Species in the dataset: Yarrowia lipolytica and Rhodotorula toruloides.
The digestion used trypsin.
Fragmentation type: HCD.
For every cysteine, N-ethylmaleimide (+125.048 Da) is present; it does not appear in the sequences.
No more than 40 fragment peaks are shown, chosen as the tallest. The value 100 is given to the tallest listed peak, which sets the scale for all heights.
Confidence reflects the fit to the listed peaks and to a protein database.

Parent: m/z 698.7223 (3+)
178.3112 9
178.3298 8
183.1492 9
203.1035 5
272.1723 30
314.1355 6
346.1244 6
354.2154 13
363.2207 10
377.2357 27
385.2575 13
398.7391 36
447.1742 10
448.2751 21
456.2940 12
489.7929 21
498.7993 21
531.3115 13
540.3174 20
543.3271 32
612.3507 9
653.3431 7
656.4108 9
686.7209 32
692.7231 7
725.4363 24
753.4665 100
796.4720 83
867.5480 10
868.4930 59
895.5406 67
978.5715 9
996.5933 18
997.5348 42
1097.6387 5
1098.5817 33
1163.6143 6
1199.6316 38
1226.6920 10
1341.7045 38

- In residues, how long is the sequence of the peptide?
  20 residues.

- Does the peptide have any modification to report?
  No reportable modification.

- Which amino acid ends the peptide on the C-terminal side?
  The residue is arginine (R).

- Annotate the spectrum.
  272.1723 is y2, 385.2575 is y3, 456.2940 is y4, 543.3271 is y5, 656.4108 is y6, 753.4665 is y7, 377.2357 is y7++, 868.4930 is y8, 997.5348 is y9, 1098.5817 is y10, 1199.6316 is y11, 612.3507 is b6, 725.4363 is b7, 363.2207 is b7++, 796.4720 is b8, 398.7391 is b8++, 895.5406 is b9, 448.2751 is b9++, 996.5933 is b10, 498.7993 is b10++, 1097.6387 is b11, 1226.6920 is b12, 1341.7045 is b13, 354.2154 is b7-H2O++, 978.5715 is b10-H2O, 489.7929 is b10-H2O++, 540.3174 is b11-H2O++, 867.5480 is a9, 692.7231 is parent-H2O+++, 203.1035 is int. TT, 346.1244 is int. TED, 447.1742 is int. TTED

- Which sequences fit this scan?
  RPSALSLAVTTEDPISALPR (very strong)

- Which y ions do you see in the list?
  y2, y3, y4, y5, y6, y7, y8, y9, y10 and y11.